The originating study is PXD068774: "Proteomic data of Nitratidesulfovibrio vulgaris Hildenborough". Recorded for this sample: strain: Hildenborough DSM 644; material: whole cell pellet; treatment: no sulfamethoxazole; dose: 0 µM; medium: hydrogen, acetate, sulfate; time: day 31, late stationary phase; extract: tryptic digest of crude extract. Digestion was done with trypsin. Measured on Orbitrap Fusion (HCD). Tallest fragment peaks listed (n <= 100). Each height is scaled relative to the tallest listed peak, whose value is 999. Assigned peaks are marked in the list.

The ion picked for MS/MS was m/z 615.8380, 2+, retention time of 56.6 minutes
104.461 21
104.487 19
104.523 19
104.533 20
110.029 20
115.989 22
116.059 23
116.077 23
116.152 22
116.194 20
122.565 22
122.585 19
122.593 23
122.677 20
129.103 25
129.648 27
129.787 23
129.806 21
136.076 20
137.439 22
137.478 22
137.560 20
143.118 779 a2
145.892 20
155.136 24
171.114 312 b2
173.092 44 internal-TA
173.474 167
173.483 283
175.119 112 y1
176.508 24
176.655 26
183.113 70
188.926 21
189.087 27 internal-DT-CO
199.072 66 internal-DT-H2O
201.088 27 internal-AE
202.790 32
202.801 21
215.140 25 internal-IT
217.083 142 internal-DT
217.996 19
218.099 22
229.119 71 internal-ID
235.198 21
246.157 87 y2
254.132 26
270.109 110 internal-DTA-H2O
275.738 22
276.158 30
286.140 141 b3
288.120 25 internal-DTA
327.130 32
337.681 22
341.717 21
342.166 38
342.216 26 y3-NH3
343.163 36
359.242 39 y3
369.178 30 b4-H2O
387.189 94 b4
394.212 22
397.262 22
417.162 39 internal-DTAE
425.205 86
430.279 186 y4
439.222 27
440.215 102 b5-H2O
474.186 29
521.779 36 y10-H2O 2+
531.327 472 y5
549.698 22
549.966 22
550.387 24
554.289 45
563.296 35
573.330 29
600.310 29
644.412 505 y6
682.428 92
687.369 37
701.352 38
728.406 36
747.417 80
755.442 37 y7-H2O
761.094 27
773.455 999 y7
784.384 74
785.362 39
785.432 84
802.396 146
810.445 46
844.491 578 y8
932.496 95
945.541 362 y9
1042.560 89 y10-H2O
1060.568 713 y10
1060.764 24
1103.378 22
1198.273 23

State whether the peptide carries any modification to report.
None.

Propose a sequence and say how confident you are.
GIDTAEITAIAR
Reliability: very high, 99%